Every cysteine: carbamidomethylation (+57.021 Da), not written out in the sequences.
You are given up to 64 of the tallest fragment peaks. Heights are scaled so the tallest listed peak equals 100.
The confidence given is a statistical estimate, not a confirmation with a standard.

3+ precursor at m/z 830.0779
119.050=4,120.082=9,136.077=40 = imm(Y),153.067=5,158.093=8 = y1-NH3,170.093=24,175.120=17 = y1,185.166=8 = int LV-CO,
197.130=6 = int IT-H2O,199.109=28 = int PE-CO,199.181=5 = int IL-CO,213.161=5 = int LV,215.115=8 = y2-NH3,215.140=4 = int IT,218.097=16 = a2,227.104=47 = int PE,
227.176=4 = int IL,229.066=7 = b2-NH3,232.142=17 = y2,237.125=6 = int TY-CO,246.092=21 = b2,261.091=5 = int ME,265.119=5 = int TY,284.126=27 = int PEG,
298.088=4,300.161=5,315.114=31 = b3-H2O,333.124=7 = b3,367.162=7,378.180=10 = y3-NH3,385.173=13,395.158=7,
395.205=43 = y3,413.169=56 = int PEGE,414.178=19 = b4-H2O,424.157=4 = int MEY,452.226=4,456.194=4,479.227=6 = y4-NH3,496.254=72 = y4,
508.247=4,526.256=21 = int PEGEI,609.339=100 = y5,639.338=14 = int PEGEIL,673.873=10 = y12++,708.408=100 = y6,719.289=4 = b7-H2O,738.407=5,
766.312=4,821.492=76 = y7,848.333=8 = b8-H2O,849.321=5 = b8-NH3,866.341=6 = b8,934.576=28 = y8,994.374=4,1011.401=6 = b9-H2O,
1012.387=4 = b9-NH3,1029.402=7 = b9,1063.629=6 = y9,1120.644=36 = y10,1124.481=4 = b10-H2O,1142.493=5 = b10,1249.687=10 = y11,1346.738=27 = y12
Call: NMSVSSMEYIPEGEILVITYGR
P(correct): 0.99
Mods: none | Molecular formula: C109H174N26O36S2 | Matched intensity: 91% | Bonds covered: 16 of 21 | Organism: Homo sapiens | Measured neutral mass: 2487.212 Da

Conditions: Taxon: Homo sapiens. How were the ions fragmented? By HCD.